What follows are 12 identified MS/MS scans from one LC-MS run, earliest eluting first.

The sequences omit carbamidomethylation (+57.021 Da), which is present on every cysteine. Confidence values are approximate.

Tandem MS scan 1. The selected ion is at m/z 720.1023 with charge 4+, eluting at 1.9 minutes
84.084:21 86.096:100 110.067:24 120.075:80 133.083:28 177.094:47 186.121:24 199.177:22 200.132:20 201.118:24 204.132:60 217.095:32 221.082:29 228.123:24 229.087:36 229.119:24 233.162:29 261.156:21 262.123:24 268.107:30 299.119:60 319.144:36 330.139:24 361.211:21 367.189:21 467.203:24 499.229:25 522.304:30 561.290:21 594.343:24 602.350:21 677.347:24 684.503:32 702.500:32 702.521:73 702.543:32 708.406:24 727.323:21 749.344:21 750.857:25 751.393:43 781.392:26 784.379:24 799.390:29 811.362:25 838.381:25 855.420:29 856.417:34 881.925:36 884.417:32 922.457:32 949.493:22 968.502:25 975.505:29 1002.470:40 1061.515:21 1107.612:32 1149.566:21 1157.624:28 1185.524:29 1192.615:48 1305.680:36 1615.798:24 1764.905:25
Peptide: INNTHFQFLFDFGMRMNFGKLDGK
How sure: 90%
Alternatives: n/a
Bonds covered: 8 of 23
Fragment matches: y2 204.132 | y12^2+ 677.347 | y13^2+ 750.857 | y14 1615.798 | y15^2+ 881.925 | y19^2+ 1149.566 | b7 855.420 | b8 1002.470 | y2-H2O 186.121 | y14-H2O^2+ 799.390 | b7-NH3 838.381 | a2 200.132 | int(NFG) 319.144 | int(NNT) 330.139 | int(NNTH) 467.203 | L/I immonium 86.096

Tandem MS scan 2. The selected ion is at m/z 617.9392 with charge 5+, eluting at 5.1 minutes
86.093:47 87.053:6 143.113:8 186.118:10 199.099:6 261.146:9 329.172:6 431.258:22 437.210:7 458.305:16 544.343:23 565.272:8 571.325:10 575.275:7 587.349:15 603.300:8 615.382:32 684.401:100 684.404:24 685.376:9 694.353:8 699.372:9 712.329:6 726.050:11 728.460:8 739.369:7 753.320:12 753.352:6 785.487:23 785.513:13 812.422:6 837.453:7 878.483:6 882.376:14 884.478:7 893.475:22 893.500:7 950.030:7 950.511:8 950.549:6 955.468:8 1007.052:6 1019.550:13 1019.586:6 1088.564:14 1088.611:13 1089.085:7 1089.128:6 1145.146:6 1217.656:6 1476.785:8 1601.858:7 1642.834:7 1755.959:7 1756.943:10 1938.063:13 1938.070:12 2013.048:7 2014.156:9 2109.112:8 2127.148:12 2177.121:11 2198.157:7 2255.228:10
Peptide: KEQEAILHLVQTHDLVTYGLIPELIGR
How sure: 90%
Alternatives: n/a
Bonds covered: 9 of 26; Protein: ATP-dependent Clp protease ATP-binding subunit ClpX (clpX, O25926)
Fragment matches: y4 458.305 | y5 587.349 | y6 684.404 | b6 699.372 | b7 812.422 | b14 1642.834 | b15 1755.959 | b15^2+ 878.483 | b19^2+ 1088.564 | b19^3+ 726.050 | b20^2+ 1145.146 | y9-NH3 950.549 | b17-H2O 1938.063 | b15 iso1 1756.943

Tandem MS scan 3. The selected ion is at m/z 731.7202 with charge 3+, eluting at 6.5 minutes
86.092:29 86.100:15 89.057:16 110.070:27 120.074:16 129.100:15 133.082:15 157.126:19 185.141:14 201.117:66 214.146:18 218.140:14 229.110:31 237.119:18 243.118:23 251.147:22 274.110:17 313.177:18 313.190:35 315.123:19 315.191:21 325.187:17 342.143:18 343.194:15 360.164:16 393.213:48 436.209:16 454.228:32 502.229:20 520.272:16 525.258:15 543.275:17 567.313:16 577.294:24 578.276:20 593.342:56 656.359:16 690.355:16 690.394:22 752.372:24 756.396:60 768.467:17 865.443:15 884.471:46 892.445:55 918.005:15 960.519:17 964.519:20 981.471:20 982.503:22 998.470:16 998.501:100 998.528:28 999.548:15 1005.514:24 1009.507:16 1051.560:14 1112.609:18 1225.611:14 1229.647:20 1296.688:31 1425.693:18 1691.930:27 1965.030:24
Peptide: DIMAAIHVLSHISDIGSNTAK
How sure: 98%
Alternatives: n/a
Bonds covered: 11 of 20
Fragment matches: y5 520.272 | y6 577.294 | y7 690.394 | y9 892.445 | y10 1005.514 | y12 1229.647 | y16 1691.930 | y19 1965.030 | b2 229.110 | b3 360.164 | b5 502.229 | b7 752.372 | b9 964.519 | b10 1051.560 | y1-H2O 129.100 | b3-H2O 342.143 | a2 201.117 | H immonium 110.070
Probably mixed in: AIQLGTAIEANINQYSIFAR (3+, m/z 731.73): b3 313.190 | y5 593.342 | y6 756.396 | b8 768.467 | y7 884.471 | y8 998.501

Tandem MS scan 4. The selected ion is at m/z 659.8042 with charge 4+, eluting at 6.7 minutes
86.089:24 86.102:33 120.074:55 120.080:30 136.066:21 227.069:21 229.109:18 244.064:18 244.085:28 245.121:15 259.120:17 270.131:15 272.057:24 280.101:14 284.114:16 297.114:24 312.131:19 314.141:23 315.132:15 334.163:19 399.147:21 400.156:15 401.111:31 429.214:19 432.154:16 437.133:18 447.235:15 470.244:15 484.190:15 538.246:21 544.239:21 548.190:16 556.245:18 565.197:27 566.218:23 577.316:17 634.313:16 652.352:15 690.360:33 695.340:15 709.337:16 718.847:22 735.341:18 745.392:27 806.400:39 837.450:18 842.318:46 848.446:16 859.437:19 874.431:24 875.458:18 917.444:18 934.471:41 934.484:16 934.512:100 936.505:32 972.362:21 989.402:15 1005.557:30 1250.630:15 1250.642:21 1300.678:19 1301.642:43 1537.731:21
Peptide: [Gln->pyro-Glu]-QCEFYNFLVGM[Oxidation]NEAPFICNRK
How sure: 90%
Alternatives: n/a
Bonds covered: 7 of 20; Protein: Type IV secretion system protein CagE (cagE, Q48252)
Fragment matches: y5 690.360 | y6 837.450 | y7 934.484 | y8 1005.557 | b3 401.111 | b4 548.190 | b7 972.362 | y7-NH3 917.444 | a2 244.085 | F immonium 120.080

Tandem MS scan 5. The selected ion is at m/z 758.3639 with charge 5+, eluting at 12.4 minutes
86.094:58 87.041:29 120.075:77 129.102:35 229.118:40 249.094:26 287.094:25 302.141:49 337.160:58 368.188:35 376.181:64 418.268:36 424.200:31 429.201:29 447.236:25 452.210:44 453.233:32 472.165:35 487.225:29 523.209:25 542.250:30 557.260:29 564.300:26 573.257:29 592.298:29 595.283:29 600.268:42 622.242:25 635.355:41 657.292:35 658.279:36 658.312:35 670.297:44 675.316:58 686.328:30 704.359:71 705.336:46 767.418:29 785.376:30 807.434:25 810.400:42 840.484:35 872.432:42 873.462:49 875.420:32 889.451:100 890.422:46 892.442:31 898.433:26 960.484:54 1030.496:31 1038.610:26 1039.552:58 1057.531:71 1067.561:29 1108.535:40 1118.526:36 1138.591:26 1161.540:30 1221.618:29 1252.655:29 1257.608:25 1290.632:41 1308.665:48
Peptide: QASVTMGPSGNGGAAGAFLDAALAQHVFNSANAGNDLSAK
How sure: 90%
Alternatives: n/a
Bonds covered: 10 of 39; Protein: Hop family adhesin AlpB (alpB, A0A7K1P1C6)
Fragment matches: y4 418.268 | y7 704.359 | y9 889.451 | y10 960.484 | y12 1161.540 | y13 1308.665 | y17^2+ 872.432 | y21^2+ 1057.531 | y21^3+ 705.336 | b7 675.316 | b11 1030.496 | y1-H2O 129.102 | y7-H2O 686.328 | y13-H2O 1290.632 | b4-H2O 368.188 | b6-H2O 600.268 | b7-H2O 657.292 | b7-NH3 658.279 | b10-H2O 898.433 | int(AQH) 337.160 | L/I immonium 86.094

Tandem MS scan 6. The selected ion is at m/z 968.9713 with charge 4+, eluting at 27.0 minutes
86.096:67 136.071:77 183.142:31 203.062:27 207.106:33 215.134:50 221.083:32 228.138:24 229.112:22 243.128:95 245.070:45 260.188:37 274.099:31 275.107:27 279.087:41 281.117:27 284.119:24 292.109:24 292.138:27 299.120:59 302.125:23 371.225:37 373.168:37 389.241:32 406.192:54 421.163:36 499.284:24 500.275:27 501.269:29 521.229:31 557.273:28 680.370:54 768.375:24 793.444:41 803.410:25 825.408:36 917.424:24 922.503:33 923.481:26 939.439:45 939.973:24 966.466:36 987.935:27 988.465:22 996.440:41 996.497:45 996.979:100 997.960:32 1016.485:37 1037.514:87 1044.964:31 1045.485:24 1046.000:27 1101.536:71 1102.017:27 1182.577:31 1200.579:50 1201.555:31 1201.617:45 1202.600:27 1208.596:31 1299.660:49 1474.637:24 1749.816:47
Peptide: IEYLNTLSHHYYNLDDPIVSDAVYDELYQELK
How sure: 90%
Alternatives: n/a
Bonds covered: 14 of 31
Fragment matches: y2 260.188 | y3 389.241 | y5 680.370 | y6 793.444 | y7 922.503 | y8 1037.514 | y9 1200.579 | y10 1299.660 | b2 243.128 | b3 406.192 | b10 1208.596 | b16^2+ 996.440 | b17^2+ 1044.964 | b18^2+ 1101.536 | y3-H2O 371.225 | y4-H2O 499.284 | y4-NH3 500.275 | y9-H2O 1182.577 | b4-H2O 501.269 | b16-NH3^2+ 987.935 | a2 215.134 | int(SD) 203.062 | int(LN) 228.138 | int(SDA) 274.099 | int(VSDA) 373.168 | int(YDEL) 521.229 | L/I immonium 86.096

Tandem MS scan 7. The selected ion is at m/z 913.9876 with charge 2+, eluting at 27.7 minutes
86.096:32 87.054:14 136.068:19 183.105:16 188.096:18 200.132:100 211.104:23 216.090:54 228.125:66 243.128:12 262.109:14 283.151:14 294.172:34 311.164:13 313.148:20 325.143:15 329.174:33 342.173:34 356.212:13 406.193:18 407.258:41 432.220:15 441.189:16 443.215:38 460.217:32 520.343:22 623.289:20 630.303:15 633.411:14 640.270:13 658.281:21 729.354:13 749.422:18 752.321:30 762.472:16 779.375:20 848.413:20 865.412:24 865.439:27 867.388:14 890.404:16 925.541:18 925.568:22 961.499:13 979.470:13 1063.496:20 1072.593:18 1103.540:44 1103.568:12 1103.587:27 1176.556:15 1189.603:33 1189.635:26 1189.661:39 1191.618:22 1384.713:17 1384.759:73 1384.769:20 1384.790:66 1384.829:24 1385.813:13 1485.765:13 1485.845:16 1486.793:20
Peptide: NLNTPTNFYELILFK
How sure: 99%
Alternatives: n/a
Bonds covered: 10 of 14
Fragment matches: y2 294.172 | y3 407.258 | y4 520.343 | y5 633.411 | y6 762.472 | y7 925.541 | y8 1072.593 | y11 1384.759 | y12 1485.765 | b2 228.125 | b3 342.173 | b4 443.215 | y14-NH3^2+ 848.413 | b2-NH3 211.104 | b3-NH3 325.143 | b6-H2O 623.289 | b10-H2O 1176.556 | a1 87.054 | a2 200.132 | int(LNT-H2O) 311.164 | int(NTP) 313.148 | int(LNT) 329.174 | int(ELI) 356.212 | int(YEL) 406.193 | int(PTNF) 460.217 | int(PTNFYE) 752.321 | L/I immonium 86.096

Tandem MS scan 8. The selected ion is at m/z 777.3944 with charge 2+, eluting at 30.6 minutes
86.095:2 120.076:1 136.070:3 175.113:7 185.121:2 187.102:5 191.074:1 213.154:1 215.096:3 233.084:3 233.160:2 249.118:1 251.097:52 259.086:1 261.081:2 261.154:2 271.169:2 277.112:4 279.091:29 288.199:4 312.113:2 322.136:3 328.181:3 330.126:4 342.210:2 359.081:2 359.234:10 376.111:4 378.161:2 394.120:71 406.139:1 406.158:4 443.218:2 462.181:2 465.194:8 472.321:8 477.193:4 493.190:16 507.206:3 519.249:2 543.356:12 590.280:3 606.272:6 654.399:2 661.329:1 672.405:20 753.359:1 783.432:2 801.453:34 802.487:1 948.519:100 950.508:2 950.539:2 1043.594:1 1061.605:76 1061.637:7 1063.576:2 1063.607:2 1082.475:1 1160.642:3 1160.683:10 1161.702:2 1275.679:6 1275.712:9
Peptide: DYDVLFEEAIALR
How sure: 99%
Alternatives: n/a
Bonds covered: 11 of 12; Protein: Alkyl hydroperoxide reductase C (ahpC, P21762)
Fragment matches: y1 175.113 | y2 288.199 | y3 359.234 | y4 472.321 | y5 543.356 | y6 672.405 | y7 801.453 | y8 948.519 | y9 1061.605 | y10 1160.683 | y11 1275.679 | b2 279.091 | b3 394.120 | b4 493.190 | b5 606.272 | b6 753.359 | b9 1082.475 | y2-NH3 271.169 | y3-NH3 342.210 | y6-H2O 654.399 | y6-NH3^2+ 328.181 | y7-H2O 783.432 | y9-H2O 1043.594 | b2-H2O 261.081 | b3-H2O 376.111 | a2 251.097 | a4 465.194 | int(VL) 213.154 | int(LF-CO) 233.160 | int(FE-CO) 249.118 | int(EE) 259.086 | int(LF) 261.154 | int(FE) 277.112 | int(EEA-H2O) 312.113 | int(EEA) 330.126 | int(YDV) 378.161 | int(FEE) 406.158 | int(FEEA) 477.193 | int(LFEE) 519.249 | L/I immonium 86.095 | y10 iso1 1161.702

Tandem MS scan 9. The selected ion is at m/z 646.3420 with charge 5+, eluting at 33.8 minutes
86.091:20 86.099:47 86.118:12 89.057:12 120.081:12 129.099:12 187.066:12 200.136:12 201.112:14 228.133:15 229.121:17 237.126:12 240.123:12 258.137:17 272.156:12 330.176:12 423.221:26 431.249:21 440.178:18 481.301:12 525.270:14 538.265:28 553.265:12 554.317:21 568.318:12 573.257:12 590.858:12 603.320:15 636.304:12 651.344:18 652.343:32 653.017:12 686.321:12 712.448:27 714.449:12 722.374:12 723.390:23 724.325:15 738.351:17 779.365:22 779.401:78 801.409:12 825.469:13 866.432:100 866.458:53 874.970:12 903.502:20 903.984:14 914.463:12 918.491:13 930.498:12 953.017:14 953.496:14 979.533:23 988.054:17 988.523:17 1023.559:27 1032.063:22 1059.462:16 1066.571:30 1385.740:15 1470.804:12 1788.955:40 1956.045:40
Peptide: QVDGGLKPVFALGHSLGEVSAVSLSGALDFEK
How sure: 90%
Alternatives: n/a
Bonds covered: 12 of 31; Protein: Malonyl CoA-acyl carrier protein transacylase (BIZ48_06690, A0A0J8H7Z8)
Fragment matches: y3 423.221 | y4 538.265 | y5 651.344 | y6 722.374 | y7 779.401 | y8 866.432 | y9 979.533 | y10 1066.571 | b2 228.133 | b18^2+ 903.502 | b19^2+ 953.017 | b21^2+ 1032.063 | y2-H2O 258.137 | y10-NH3^2+ 525.270 | b5-NH3 440.178 | b6-NH3 553.265 | b10-H2O 1023.559 | b18-NH3 1788.955 | b20-NH3^2+ 988.054 | a2 200.136 | int(EV) 229.121 | L/I immonium 86.099 | F immonium 120.081

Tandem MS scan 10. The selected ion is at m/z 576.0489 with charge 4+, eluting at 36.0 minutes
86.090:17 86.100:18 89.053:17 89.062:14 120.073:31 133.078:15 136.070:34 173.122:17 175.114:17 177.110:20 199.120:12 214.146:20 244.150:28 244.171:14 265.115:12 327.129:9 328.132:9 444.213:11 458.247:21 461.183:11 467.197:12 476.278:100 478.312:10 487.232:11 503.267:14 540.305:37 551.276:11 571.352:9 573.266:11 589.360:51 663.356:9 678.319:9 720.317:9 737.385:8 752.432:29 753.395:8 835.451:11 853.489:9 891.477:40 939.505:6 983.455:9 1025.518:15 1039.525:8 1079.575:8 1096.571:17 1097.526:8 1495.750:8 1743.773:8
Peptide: SLNAGFFGGIQLAGDTYISTLR
How sure: 90%
Alternatives: n/a
Bonds covered: 8 of 21
Fragment matches: y1 175.114 | y4 476.278 | y5 589.360 | y6 752.432 | y7 853.489 | y9 1025.518 | y10 1096.571 | b7 737.385 | y5-H2O 571.352 | y7-H2O 835.451 | y10-NH3 1079.575 | b6-NH3 573.266 | b7-NH3 720.317 | a2 173.122

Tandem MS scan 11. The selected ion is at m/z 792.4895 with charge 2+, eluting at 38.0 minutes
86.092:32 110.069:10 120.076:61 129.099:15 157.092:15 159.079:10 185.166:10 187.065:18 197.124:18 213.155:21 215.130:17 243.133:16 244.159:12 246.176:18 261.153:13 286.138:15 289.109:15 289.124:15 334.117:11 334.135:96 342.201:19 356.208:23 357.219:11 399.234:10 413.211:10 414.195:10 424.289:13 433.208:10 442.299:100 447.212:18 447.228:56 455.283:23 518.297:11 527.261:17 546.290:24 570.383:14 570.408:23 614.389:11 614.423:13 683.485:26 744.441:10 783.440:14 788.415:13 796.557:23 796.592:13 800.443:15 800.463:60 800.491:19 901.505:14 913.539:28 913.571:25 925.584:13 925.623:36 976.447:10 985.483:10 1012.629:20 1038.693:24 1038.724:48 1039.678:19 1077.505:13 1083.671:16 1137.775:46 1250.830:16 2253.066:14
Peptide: DAFLVLEILKPVVK
How sure: 99%
Alternatives: n/a
Bonds covered: 10 of 13
Fragment matches: y2 246.176 | y4 442.299 | y5 570.408 | y6 683.485 | y7 796.557 | y8 925.623 | y9 1038.693 | y10 1137.775 | y11 1250.830 | b2 187.065 | b3 334.135 | b4 447.228 | b5 546.290 | b7 788.415 | b8 901.505 | y1-H2O 129.099 | y4-H2O 424.289 | a2 159.079 | a5 518.297 | int(VLE) 342.201 | int(LVLE) 455.283

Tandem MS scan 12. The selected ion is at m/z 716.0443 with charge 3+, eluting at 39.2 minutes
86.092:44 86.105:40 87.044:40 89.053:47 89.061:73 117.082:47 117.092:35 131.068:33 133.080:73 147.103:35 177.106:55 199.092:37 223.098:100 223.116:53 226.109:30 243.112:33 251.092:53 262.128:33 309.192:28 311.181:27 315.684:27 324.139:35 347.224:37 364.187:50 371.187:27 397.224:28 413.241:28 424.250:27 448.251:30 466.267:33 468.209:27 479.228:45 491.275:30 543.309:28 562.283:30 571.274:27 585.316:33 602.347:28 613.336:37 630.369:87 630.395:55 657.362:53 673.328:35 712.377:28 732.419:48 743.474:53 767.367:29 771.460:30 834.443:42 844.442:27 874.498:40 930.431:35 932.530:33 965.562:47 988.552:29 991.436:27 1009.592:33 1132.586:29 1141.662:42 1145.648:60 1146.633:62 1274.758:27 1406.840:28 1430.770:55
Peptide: LGLEIMLCAPSSMLPSVSLK
How sure: 90%
Alternatives: n/a
Bonds covered: 8 of 19; Protein: Aspartate carbamoyltransferase catalytic subunit (pyrB, O25716)
Fragment matches: y3 347.224 | y6 630.395 | y6^2+ 315.684 | y7 743.474 | y8 874.498 | y11 1145.648 | y18^2+ 988.552 | b4 413.241 | b6 657.362 | y6-NH3 613.336 | y11 iso1 1146.633

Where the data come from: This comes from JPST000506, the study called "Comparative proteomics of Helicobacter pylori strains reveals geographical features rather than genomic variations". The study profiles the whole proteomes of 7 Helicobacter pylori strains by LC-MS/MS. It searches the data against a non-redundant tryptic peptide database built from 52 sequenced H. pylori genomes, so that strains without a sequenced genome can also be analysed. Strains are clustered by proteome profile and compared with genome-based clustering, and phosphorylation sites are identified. Conditions of this sample: organism: Helicobacter pylori. Proteins were digested with trypsin.